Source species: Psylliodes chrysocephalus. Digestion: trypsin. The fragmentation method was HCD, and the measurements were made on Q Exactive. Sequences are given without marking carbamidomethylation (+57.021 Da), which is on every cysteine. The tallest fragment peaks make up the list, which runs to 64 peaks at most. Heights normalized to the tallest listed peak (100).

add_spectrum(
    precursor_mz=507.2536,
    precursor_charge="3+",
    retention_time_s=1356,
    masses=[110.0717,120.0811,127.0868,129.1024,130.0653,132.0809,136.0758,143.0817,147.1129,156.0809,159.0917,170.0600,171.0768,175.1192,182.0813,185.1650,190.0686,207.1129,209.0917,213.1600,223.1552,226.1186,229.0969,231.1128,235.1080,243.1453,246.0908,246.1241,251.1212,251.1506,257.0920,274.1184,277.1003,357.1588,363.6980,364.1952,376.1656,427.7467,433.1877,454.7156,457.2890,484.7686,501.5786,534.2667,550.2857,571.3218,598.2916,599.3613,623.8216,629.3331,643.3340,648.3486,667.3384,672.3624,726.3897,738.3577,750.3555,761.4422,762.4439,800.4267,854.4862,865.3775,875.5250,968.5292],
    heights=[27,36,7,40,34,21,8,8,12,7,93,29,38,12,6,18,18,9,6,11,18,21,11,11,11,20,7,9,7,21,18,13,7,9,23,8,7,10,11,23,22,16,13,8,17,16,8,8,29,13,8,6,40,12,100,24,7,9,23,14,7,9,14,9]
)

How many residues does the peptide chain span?
Length: 13 residues.

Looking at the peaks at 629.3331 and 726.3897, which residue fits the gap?
With a residue mass of 97.0528, proline (P) matches the gap of 97.0566.

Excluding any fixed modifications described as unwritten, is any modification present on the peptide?
No, nothing to report.

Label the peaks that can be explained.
[(147.1129, "y1"), (457.2890, "y4"), (629.3331, "y6"), (726.3897, "y7"), (363.6980, "y7^2+"), (854.4862, "y8"), (427.7467, "y8^2+"), (968.5292, "y9"), (484.7686, "y9^2+"), (550.2857, "y10^2+"), (623.8216, "y11^2+"), (667.3384, "y12^2+"), (274.1184, "b2"), (129.1024, "y1-H2O"), (246.1241, "a2"), (501.5786, "precursor-NH3^3+"), (207.1129, "int. SF-CO"), (235.1080, "int. SF"), (243.1453, "int. NK"), (246.0908, "int. MN"), (120.0811, "imm F"), (159.0917, "imm W")]

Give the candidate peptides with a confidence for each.
WSFMNKPGDGRPK
Match probability: 99%